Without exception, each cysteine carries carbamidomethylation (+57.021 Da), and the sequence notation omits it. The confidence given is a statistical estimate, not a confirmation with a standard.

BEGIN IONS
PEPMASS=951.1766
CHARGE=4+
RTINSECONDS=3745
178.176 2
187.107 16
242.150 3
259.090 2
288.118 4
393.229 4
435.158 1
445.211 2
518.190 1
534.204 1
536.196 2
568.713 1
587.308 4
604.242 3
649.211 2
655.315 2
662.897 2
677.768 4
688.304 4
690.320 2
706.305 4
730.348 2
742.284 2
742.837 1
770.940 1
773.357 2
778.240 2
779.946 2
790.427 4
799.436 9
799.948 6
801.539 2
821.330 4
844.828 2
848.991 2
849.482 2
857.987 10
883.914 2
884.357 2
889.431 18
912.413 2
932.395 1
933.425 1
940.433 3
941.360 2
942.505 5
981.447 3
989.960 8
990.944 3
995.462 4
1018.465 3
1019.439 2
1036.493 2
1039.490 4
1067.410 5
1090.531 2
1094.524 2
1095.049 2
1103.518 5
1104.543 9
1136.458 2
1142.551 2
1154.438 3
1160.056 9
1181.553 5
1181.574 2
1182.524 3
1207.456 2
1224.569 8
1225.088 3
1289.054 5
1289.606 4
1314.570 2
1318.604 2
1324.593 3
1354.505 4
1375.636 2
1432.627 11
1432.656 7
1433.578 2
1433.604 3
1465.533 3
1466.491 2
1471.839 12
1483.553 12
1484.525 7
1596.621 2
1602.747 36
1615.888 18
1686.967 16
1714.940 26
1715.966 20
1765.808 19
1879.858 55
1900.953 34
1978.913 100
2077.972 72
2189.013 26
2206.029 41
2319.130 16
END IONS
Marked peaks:
242.150  LQ internal
259.090  EE internal
288.118  b3
393.229  y3
435.158  b4
445.211  y7^2
518.190  b5-18
536.196  b5
655.315  y5
688.304  y11^2
706.305  b7
773.357  y13^2
821.330  b8
889.431  y7
940.433  y16^2
981.447  y17-17^2
989.960  y17^2
1018.465  y8
1039.490  y18^2
1067.410  b10
1094.524  y19-18^2
1103.518  y19^2
1154.438  b11
1160.056  y20^2
1181.553  y9
1207.456  b12-18
1224.569  y21^2
1318.604  y10
1354.505  b13
1375.636  y11
1432.627  y12
1465.533  b14-18
1483.553  b14
1596.621  b15
1602.747  y14
1765.808  y15
1879.858  y16
1978.913  y17
2077.972  y18
2189.013  y19-17
2206.029  y19
2319.130  y20
ID: TADM[Oxidation]TGLDMDSAEELQVVNYGIGGHYEPHFDFAR, 99%
Modified residues: oxidation on M4
Chemical formula: C165H241N43O57S2
Calculated mass: 3800.6723 Da
Error: +1.3 ppm
Share of listed intensity explained: 64%
Bond coverage: 24 of 33
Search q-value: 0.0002
Protein match: procollagen-proline 4-dioxygenase (PH4alphaEFB, Q9VA69)
Residues: 412-445
Residues the ladder does not order: T1-D3, G6-L7, M9-D10, A12-E13, P28-H29, F30-D31, F32-R34

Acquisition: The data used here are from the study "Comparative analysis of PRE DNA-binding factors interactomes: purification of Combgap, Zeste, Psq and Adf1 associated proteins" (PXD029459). The biological material was derived from Drosophila melanogaster. The sample: strain: S2 cells; material: nuclear extract; extract: immunoprecipitation eluate. The protein sample was treated with trypsin for digestion. These spectra were measured on Orbitrap Fusion Lumos.